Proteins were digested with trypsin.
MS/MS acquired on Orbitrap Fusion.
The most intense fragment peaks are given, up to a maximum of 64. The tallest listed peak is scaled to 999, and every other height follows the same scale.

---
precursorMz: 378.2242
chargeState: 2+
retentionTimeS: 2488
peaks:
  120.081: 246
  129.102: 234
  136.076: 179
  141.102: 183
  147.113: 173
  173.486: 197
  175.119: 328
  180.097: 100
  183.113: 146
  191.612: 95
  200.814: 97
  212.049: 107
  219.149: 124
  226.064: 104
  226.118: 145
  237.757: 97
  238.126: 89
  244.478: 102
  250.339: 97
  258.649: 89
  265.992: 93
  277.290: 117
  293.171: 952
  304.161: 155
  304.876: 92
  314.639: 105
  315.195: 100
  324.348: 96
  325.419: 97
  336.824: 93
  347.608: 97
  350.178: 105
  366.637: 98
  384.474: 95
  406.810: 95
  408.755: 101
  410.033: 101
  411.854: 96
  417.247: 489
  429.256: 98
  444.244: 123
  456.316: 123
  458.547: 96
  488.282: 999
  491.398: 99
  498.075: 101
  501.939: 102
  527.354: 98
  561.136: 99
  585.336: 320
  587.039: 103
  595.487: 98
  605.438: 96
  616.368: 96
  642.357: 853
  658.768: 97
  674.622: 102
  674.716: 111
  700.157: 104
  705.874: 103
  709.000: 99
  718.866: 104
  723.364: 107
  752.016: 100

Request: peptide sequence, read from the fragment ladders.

Given a precursor m/z of 378.2242 and a charge of 2+, the neutral mass equals 754.434 Da.

Starting from water plus a proton (19.018), the y series reads from the C-terminus:
y1 175.119: +156.101 = R
y2 304.161: +129.042 = E
y3 417.247: +113.086 = L/I
y4 488.282: +71.035 = A
y5 585.336: +97.054 = P
y6 642.357: +57.021 = G
From the last y ion to the intact peptide (MH+): 113.08 = L/I

Assigned peptide IGPALER, theoretical mass 754.434 Da. These steps cannot tell L from I.

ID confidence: 0.99
Assigned peaks: y1 = 175.12 | int. GPA = 226.12 | y5^2 = 293.17 | y2 = 304.16 | y3 = 417.25 | y4 = 488.28 | y5 = 585.34 | y6 = 642.36